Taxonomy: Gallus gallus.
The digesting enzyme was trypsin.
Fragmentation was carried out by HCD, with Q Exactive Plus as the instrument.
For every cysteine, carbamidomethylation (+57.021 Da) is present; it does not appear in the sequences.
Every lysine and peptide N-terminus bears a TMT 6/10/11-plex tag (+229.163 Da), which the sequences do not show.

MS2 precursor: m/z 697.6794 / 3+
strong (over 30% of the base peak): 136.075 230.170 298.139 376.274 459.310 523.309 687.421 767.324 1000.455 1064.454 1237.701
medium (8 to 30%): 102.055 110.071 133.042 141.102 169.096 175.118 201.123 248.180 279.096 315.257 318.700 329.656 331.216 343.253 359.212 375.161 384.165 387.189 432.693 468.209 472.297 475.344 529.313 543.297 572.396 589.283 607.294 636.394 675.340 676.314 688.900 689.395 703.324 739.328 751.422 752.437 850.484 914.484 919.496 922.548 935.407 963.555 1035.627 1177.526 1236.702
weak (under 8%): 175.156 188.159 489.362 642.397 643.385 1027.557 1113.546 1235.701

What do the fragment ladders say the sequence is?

With m/z 697.6794 and charge 3+, the precursor has a neutral mass of 2090.016 Da.

Stepping through the y ions from the C-terminus, beginning from water plus a proton (19.018):
y1 376.274: +357.256 = K(+229.16)
y2 523.309: +147.035 = M(+15.99)
y3 636.394: +113.085 = L/I
y4 751.422: +115.028 = D
y5 914.484: +163.062 = Y
y6 1027.557: +113.073 = L/I
Last y ion to MH+: 1063.47 = a gap of unknown composition

The b-ion series, read from the N-terminus, with a start of 1.007 (one proton):
b? 607.294: +606.287 = a gap of unknown composition
b? 767.324: +160.030 = C(+57.02)
b? 935.407: +168.083 = a mass that would fit A + P
b? 1064.454: +129.047 = E

Sequence with mass gaps: <606.287>C<168.083>ELYDLM(ox)K. L stands for leucine or isoleucine, which have the same mass.

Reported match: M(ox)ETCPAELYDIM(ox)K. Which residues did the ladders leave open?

- (tmt)-M(ox)ET: calculated 606.289, observed 606.287
- PA: calculated 168.090, observed 168.083
The whole peptide comes to 2090.014 Da, against 2090.016 measured.

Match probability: 99%
Marked peaks: {"102.055": "imm E", "133.042": "imm C(cam)", "136.075": "imm Y", "230.170": "tag ion", "298.139": "internal-PAE", "318.700": "y3++", "376.274": "y1", "459.310": "y2-CH4SO", "523.309": "y2", "543.297": "b3-CH4SO", "572.396": "y3-CH4SO", "589.283": "b3-H2O", "607.294": "b3", "636.394": "y3", "687.421": "y4-CH4SO", "703.324": "b4-CH4SO", "739.328": "a4", "751.422": "y4", "767.324": "b4", "850.484": "y5-CH4SO", "914.484": "y5", "935.407": "b6", "1000.455": "b7-CH4SO", "1027.557": "y6", "1064.454": "b7", "1113.546": "b8-CH4SO"}